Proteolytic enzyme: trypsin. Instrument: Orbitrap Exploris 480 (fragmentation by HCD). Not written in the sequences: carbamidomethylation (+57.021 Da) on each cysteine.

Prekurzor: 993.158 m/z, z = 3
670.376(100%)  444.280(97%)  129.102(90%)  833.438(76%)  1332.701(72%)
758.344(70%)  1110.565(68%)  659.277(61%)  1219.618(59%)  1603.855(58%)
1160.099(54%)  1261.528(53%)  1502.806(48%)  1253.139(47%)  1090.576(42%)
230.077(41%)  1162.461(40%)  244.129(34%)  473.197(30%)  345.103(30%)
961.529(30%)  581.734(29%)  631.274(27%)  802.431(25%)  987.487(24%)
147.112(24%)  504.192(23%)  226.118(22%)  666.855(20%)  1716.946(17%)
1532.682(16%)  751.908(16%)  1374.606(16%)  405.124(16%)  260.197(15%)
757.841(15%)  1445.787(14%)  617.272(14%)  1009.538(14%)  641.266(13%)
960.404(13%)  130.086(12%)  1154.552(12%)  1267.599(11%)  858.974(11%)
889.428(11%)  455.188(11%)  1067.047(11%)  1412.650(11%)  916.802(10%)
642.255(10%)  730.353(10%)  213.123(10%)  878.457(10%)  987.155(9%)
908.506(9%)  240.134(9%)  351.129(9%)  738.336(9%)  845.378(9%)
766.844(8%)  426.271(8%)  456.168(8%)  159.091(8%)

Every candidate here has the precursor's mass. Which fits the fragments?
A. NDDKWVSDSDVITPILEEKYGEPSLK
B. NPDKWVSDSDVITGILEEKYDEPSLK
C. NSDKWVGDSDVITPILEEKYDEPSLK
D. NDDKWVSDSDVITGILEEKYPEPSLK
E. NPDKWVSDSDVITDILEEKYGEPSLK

Selected: D, NDDKWVSDSDVITGILEEKYPEPSLK. Looking at matched b and y ions, we get 29 for A, 4 for B, 6 for C, 40 for D and 4 for E.

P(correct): 99%
Peak assignments:
  670.376 y6+
  444.280 y4+
  129.102 y1-H2O+
  833.438 y7+
  1332.701 y11+
  758.344 b6+
  1110.565 y20++
  659.277 b5+
  1219.618 y10+
  1603.855 y14+
  1160.099 y21++
  1261.528 b11+
  1502.806 y13+
  1253.139 y22++
  1090.576 y9+
  230.077 b2+
  1162.461 b10+
  244.129 int DK
  473.197 b4+
  345.103 b3+
  961.529 y8+
  581.734 b10++
  631.274 b11++
  802.431 y14++
  987.487 p-NH3+++
  147.112 y1+
  666.855 y11++
  1716.946 y15+
  1532.682 b14+
  751.908 y13++
  1374.606 b12+
  405.124 int SDSD
  260.197 y2+
  757.841 b14-H2O++
  1445.787 y12+
  1009.538 y18++
  641.266 b5-H2O+
  960.404 b8+
  130.086 y1-NH3+
  1154.552 b20++
  1267.599 b22++
  858.974 y15++
  455.188 b4-H2O+
  1067.047 y19++
  916.802 y24+++
  642.255 b5-NH3+
  730.353 a6+
  878.457 y23+++
  987.155 p-H2O+++
  908.506 y16++
  738.336 b13++
  845.378 b7+
  766.844 b14++
  426.271 y4-H2O+
  456.168 b4-NH3+
  159.091 imm(W)